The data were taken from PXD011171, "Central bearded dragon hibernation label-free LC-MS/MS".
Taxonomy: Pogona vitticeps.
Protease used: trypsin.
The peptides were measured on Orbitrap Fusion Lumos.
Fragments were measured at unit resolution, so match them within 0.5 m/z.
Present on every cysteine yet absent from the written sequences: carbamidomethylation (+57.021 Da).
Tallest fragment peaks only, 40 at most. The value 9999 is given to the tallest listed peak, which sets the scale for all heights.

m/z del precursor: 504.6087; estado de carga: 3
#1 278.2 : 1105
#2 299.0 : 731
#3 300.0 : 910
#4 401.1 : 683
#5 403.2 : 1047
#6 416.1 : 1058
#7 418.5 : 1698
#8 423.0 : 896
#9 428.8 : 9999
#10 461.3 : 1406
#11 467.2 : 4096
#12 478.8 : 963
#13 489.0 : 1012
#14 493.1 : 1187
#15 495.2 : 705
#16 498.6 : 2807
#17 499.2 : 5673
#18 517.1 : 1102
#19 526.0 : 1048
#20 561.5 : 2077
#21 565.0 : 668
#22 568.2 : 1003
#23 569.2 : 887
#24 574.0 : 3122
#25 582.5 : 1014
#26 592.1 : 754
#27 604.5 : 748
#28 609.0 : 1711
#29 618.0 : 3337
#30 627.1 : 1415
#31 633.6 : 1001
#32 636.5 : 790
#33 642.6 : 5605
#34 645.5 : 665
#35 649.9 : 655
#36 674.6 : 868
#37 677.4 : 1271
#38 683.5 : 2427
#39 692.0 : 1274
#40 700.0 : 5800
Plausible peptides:
  LDHNRAKSQIAMK: 99%
Modifications: none | Molecular formula: C63H110N22O19S | Monoisotopic mass: 1510.8038 Da | Precursor mass error: +0.3 ppm | Share of listed intensity explained: 61% | Bonds covered: 10 of 12 | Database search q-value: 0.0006 | Source protein: Malate dehydrogenase (MDH1, A0A6J0UFW8) | Organism: Pogona vitticeps | Measured neutral mass: 1510.804 Da | Order not fixed by the main ion series: N4-R5, S8-Q9
Explained peaks: 278.2 y2 | 677.4 y6 | 403.2 y7^2 | 574.0 y10^2 | 642.6 y11^2 | 428.8 y11^3 | 700.0 y12^2 | 467.2 y12^3 | 636.5 b5 | 418.5 b7^2 | 526.0 b9^2 | 582.5 b10^2 | 618.0 b11^2 | 683.5 b12^2 | 565.0 y10-H2O^2 | 609.0 b11-H2O^2 | 517.1 y9^2 or b9-H2O^2